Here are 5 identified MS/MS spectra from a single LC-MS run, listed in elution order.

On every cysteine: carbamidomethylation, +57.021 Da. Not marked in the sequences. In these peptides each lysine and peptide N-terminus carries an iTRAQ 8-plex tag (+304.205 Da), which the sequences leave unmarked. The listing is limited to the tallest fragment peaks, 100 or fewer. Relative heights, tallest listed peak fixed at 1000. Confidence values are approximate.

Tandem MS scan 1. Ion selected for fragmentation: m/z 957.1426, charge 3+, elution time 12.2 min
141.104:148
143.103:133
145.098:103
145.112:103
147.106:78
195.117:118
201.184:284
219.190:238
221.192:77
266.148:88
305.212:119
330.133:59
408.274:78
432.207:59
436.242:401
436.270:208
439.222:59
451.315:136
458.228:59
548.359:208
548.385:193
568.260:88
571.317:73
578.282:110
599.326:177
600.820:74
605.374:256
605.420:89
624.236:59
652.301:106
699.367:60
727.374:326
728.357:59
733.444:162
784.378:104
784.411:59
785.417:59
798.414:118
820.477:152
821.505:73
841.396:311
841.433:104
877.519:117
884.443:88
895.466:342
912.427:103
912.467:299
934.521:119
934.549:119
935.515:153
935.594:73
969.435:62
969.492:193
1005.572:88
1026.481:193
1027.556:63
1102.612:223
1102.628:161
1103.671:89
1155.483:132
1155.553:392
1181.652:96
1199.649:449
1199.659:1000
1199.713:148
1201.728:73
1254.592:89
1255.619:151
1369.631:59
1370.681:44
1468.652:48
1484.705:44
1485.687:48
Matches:
#1 MYQGGAGGEVDDDAPPAGGSGAGPK (0.99)
Interpreted peaks: int. APP 266.148, whole tag 305.212, y1 451.315, a2 571.317, b2 599.326, a3 699.367, b3 727.374, y5 733.444, b4 784.411, b4 M+1 785.417, y6 820.477, b5 841.433, y7 877.519, b6 912.467, y8 934.521, b7 969.492, y9 1005.572, b8 1026.481, y10 1102.612, b9 1155.553, y11-H2O 1181.652, y11 1199.659, b10 1254.592, b11 1369.631

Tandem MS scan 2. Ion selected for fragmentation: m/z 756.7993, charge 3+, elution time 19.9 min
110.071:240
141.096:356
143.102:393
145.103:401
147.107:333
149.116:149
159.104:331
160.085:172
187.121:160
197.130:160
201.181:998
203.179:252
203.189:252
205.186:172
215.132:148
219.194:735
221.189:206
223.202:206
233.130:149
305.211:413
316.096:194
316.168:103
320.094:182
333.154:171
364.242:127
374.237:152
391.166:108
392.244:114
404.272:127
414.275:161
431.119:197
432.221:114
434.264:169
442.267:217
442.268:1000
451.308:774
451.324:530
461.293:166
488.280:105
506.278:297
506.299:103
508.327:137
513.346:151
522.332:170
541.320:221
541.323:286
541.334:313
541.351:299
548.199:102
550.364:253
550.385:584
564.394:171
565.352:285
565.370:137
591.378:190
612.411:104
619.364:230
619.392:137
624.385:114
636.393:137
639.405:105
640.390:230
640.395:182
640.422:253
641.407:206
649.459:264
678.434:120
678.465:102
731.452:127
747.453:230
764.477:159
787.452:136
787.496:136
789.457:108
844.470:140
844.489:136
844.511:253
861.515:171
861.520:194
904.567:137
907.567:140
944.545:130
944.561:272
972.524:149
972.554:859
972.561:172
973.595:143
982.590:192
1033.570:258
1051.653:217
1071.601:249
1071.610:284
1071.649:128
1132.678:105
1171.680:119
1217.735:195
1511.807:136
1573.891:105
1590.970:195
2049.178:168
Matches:
#1 SNLKPVTLELGGK (0.90)
Interpreted peaks: whole tag 305.211, a1 364.242, b1 392.244, y1 451.324, b2-H2O 488.280, b2 506.278, y2 508.327, y3 565.370, a3 591.378, b3 619.364, b6^2+ 624.385, y4 678.434, b8^2+ 731.452, b9-NH3^2+ 787.452, y5-H2O 789.457, b4 1051.653, y9 1217.735, b9 1590.970

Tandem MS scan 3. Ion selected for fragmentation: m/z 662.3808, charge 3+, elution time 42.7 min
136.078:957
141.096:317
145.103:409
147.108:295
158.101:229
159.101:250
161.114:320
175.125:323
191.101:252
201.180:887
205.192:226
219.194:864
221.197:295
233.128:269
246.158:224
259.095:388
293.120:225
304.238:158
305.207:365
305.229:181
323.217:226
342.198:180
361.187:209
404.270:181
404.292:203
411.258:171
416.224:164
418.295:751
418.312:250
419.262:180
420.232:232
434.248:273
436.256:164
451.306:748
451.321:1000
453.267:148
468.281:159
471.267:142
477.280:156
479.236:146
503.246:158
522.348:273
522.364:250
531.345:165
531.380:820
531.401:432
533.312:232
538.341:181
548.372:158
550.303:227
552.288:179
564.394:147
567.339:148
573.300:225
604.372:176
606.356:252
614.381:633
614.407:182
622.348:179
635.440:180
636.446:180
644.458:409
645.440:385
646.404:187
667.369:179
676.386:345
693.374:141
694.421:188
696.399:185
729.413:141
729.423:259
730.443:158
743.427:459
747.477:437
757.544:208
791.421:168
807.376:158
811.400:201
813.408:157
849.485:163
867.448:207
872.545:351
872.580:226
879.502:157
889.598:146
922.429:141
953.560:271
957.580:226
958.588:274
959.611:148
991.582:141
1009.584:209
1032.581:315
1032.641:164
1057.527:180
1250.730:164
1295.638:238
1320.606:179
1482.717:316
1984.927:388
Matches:
#1 IILLDCPLEYK (0.99)
Interpreted peaks: Imm-Y 136.078, b1 418.295, y1 451.321, y5-H2O^2+ 468.281, y5^2+ 477.280, int. PLEY 503.246, b2 531.380, y2 614.381, b3 644.458, y3 743.427, b4 757.544, b5 872.580, y5 953.560

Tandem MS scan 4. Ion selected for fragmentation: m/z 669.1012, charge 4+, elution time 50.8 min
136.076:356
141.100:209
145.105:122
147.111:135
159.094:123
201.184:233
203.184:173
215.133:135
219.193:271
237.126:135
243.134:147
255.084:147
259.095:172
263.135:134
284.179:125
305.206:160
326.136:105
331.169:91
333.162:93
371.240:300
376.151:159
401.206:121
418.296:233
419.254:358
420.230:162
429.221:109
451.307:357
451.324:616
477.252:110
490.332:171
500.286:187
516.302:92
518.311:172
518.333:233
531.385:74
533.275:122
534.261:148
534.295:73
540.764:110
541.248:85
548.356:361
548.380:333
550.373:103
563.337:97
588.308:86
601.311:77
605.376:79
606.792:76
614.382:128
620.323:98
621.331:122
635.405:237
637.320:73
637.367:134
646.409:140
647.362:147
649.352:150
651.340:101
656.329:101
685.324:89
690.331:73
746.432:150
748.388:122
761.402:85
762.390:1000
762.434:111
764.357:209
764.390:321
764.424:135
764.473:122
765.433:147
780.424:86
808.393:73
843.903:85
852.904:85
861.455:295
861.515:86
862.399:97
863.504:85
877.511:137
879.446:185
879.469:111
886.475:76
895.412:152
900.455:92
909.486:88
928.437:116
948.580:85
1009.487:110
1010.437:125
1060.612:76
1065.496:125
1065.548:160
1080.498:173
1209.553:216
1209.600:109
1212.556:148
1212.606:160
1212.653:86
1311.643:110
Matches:
#1 NVMDMNAELGGFAAALESPK (0.99)
Interpreted peaks: b1 419.254, y1 451.324, a2 490.332, b2 518.333, y2 548.380, y3 635.405, b3 649.352, y4-H2O 746.432, b4 764.390, y6 948.580, b6 1009.487, b7 1080.498, b8 1209.553

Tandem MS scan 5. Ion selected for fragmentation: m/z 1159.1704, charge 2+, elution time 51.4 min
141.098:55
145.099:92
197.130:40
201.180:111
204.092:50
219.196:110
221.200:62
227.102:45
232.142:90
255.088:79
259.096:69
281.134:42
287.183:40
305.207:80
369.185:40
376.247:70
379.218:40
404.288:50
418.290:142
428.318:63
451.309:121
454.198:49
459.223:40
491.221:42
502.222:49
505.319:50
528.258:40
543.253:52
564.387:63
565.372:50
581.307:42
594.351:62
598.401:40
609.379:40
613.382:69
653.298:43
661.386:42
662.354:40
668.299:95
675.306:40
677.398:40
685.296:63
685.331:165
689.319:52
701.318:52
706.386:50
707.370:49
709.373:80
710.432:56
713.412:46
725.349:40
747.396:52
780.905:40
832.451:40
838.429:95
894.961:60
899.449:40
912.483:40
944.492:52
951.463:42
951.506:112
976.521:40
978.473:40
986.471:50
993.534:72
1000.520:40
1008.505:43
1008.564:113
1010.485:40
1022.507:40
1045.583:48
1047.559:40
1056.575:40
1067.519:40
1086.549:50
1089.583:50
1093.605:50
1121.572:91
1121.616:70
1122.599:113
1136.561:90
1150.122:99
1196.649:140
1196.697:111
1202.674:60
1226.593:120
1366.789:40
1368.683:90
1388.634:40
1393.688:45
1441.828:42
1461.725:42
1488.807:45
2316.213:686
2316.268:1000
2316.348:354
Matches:
#1 AFADELGIPFLETSAK (0.90)
Interpreted peaks: b1 376.247, y1 451.309, b3 594.351, y3 609.379, b4 709.373, y4 710.432, b5 838.429, b6 951.506, b8 1121.616, precursor-H2O^2+ 1150.122, y8 1196.697, y10 1366.789

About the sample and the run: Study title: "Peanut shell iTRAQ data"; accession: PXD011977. Taxonomy: Arachis hypogaea. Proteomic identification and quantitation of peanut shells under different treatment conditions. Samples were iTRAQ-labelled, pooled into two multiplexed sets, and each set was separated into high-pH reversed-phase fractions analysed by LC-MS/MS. Conditions of this sample: run type: fraction series; material: shell; extract: high-pH reversed-phase peptide fraction; itraq channels: mixed treatment conditions. Protein digestion was performed with trypsin. The experiment used TripleTOF 5600 as its mass spectrometer.